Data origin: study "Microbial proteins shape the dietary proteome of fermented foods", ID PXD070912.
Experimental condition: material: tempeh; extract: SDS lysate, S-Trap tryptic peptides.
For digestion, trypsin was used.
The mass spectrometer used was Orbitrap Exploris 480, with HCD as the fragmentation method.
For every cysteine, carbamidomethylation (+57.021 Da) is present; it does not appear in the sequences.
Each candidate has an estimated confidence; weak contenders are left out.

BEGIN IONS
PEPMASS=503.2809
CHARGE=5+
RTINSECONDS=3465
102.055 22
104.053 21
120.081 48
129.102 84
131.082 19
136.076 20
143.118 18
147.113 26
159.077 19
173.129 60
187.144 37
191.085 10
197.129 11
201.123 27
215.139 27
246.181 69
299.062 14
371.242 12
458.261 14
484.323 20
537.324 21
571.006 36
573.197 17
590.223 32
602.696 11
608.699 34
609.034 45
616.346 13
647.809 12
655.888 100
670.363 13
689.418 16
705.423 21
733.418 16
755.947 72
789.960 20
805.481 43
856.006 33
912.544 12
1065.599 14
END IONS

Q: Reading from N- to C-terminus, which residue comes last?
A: Lysine, symbol K.

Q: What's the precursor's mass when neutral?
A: The m/z less the proton mass (1.00728), all multiplied by 5, is 2511.368 Da.

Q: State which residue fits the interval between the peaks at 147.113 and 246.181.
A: The distance between the peaks is 99.068, which fits the residue mass of valine (V), 99.068.

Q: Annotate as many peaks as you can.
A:
- y11^2, 655.888
- y1-18, 129.102
- y13^2, 755.947
- y2, 246.181
- internal-TV-28, 173.129
- y16^3 iso1, 609.034
- y14^2, 805.481
- internal-LT-28, 187.144
- y15^3, 571.006
- y16^3, 608.699
- y15^2, 856.006
- b6, 590.223
- internal-TV, 201.123
- internal-LT, 215.139
- y1, 147.113
- E immonium, 102.055
- y14^3, 537.324
- y12^2, 705.423
- M immonium, 104.053
- a2, 131.082
- b2, 159.077
- b6-17, 573.197
- y4, 458.261
- y16^2, 912.544
- internal-VP, 197.129

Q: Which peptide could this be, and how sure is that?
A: ASMENGVLTVTVPKEEIKKPDVK
Confidence in the match: secure, 99%